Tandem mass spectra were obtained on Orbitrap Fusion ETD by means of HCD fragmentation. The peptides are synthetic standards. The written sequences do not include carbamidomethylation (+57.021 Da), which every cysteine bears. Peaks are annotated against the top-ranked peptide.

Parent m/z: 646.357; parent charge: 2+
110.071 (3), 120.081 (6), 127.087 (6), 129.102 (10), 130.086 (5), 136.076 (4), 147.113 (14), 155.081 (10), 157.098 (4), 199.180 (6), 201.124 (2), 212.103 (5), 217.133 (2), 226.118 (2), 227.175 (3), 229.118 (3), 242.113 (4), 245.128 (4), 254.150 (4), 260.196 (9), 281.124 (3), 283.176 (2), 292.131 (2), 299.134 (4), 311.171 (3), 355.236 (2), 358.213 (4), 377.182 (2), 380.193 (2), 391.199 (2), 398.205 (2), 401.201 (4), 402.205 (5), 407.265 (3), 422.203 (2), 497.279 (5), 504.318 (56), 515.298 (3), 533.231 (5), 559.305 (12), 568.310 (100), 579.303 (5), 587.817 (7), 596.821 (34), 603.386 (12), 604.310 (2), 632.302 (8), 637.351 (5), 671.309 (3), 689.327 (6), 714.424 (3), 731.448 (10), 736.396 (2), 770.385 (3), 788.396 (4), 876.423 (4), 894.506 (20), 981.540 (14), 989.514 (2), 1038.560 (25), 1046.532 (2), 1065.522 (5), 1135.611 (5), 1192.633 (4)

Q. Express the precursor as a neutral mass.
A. Take the m/z, subtract 1.00728, multiply what remains by 2, and you get 1290.699 Da.

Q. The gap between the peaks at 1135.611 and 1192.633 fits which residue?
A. Observed difference: 57.022. Matching residue: glycine (G). Residue mass: 57.021.

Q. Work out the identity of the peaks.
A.
147.113,y1
260.196,y2
407.265,y3
504.318,y4
603.386,y5
731.448,y6
894.506,y7
981.540,y8
1038.560,y9
1135.611,y10
568.310,y10^2
1192.633,y11
596.821,y11^2
157.098,b2
254.150,b3
311.171,b4
398.205,b5
689.327,b7
788.396,b8
130.086,y1-17
714.424,y6-17
559.305,y10-18^2
587.817,y11-18^2
380.193,b5-18
671.309,b7-18
770.385,b8-18
129.102,a2
283.176,a4
637.351,parent-18^2
127.087,internal GP-28
155.081,internal GP
212.103,internal GPG
217.133,internal PF-28
242.113,internal PGS
245.128,internal PF
292.131,internal YQ
299.134,internal GPGS
358.213,internal PFL
391.199,internal YQV
533.231,internal PGSYQ
632.302,internal PGSYQV
120.081,F immonium
136.076,Y immonium

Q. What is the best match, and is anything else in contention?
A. VGPGSYQVPFLK (confident)

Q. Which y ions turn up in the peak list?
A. y1, y2, y3, y4, y5, y6, y7, y8, y9, y10 and y11.

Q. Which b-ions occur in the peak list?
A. b2, b3, b4, b5, b7 and b8.

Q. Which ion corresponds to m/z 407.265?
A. The peak at m/z 407.265 is the ion y3, which here means the last 3 residues (FLK), charge 1+.

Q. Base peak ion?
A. Ion y10^2 is the peak at m/z 568.310: the last 10 residues (PGSYQVPFLK), charge 2+.